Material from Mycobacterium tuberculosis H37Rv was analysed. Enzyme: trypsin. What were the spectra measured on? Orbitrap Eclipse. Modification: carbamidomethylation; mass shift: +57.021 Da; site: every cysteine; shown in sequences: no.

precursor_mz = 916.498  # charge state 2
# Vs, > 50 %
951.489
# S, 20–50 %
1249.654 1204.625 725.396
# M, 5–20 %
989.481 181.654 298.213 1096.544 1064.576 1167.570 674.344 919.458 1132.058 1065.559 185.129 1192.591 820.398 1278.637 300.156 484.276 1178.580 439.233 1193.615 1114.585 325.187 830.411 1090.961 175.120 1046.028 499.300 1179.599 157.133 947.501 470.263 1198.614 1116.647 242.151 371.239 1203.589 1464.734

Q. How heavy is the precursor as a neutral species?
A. 1830.981 Da. Working: subtract the proton mass 1.00728 from the m/z, then multiply by 2.

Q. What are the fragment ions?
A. 175.12 -> y1; 371.24 -> y3; 499.30 -> y4; 725.40 -> y6; 951.49 -> y8; 1064.58 -> y9; 1249.65 -> y11; 185.13 -> b2; 298.21 -> b3; 484.28 -> b5; 157.13 -> a2; 242.15 -> int QL; 300.16 -> int LAD; 325.19 -> int QPV

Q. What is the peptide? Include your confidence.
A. ALLADVGQLPEPEQPVR (confidence 99%)

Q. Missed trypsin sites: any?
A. None were missed.

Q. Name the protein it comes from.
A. Peptide synthetase MbtF (Peptide synthase) (mbtF, O05819), residues 1395 to 1411.